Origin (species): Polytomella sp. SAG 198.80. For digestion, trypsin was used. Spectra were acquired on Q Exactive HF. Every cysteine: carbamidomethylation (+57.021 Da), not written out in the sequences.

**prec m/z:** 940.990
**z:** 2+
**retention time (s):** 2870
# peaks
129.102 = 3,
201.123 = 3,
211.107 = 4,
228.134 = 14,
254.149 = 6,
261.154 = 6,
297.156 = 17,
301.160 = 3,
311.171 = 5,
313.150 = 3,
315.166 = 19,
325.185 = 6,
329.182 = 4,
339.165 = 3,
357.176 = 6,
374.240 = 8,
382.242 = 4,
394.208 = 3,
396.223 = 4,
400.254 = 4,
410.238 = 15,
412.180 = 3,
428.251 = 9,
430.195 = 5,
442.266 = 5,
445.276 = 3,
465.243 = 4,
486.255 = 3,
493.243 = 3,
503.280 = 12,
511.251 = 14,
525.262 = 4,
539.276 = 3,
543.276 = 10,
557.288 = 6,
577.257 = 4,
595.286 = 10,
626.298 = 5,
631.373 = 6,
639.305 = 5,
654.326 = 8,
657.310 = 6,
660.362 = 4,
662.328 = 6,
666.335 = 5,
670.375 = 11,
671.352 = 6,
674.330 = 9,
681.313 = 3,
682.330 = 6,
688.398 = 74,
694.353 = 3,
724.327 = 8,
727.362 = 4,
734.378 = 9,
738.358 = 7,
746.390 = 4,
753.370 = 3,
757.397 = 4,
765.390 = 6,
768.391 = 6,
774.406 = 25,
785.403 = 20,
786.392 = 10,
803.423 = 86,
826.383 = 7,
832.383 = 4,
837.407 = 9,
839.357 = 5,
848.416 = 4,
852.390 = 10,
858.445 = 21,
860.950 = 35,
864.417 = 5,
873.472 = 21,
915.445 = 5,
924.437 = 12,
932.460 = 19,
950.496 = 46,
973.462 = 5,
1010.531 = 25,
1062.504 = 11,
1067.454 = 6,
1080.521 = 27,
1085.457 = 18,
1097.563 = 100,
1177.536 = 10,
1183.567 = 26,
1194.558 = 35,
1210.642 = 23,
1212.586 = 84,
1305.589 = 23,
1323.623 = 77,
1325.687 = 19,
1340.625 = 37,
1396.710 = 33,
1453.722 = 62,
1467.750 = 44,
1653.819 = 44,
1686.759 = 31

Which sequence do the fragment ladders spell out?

The precursor, m/z 940.990 with charge state 2+, has neutral mass 1879.965 Da.

Reading from the C-terminal end, the y series starts at water plus a proton (19.018):
y2 261.154: +242.136 = maybe E + L/I, or K + N; order not shown
y3 374.240: +113.086 = L/I
y4 503.280: +129.040 = E
y5 631.373: +128.093 = K
y6 688.398: +57.025 = G
y7 803.423: +115.025 = a mass that would fit D
y8 950.496: +147.073 = F
y9 1097.563: +147.067 = F
y10 1212.586: +115.023 = D
y11 1340.625: +128.039 = Q
y12 1453.722: +113.097 = L/I
y14 1653.819: +200.097 = maybe A + E, or L/I + S, or T + V; order not shown
Intact peptide (MH+) less the final y ion: 227.15 = maybe A + R, or K + V; order not shown

b-ion series, N-terminus onward, starting at 1.007 (a proton):
b2 228.134: +227.127 = maybe A + R, or L/I + N, or Q + V; order not shown
b3 315.166: +87.032 = S
b4 428.251: +113.085 = L/I

So far the sequence reads <gap 227.127>SLLQDFF<gap 115.025>GKEL<gap 242.136>, with masses in place of the unread parts. L stands for leucine or isoleucine, which have the same mass.

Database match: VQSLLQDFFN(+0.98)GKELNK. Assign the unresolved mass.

VQ accounts for the 227.127 gap (calc. 227.127).
N(+0.98) accounts for the 115.025 gap (calc. 115.027).
NK accounts for the 242.136 gap (calc. 242.138).
Whole peptide: calculated 1879.968 Da, measured 1879.965.

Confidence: near certain
What each peak is: 261.154: y2 +NK; 374.240: y3 +L; 503.280: y4 +E; 631.373: y5 +K; 688.398: y6 +G; 803.423: y7 +N(+0.98); 950.496: y8 +F; 1097.563: y9 +F; 1212.586: y10 +D; 1340.625: y11 +Q; 1453.722: y12 +L; 727.362: y12++; 1653.819: y14 +SL; 228.134: b2 +VQ; 315.166: b3 +S; 428.251: b4 +L; 129.102: y1-H2O; 486.255: y4-NH3; 670.375: y6-H2O; 785.403: y7-H2O; 786.392: y7-NH3; 1080.521: y9-NH3; 1194.558: y10-H2O; 1323.623: y11-NH3; 662.328: y11-NH3++; 211.107: b2-NH3; 297.156: b3-H2O; 410.238: b4-H2O; 400.254: a4; 932.460: precursor-NH3++; 201.123: internal SL; 311.171: internal QSL-H2O; 329.182: internal QSL; 357.176: internal LQD; 430.195: internal N(+0.98)GKE; 442.266: internal QSLL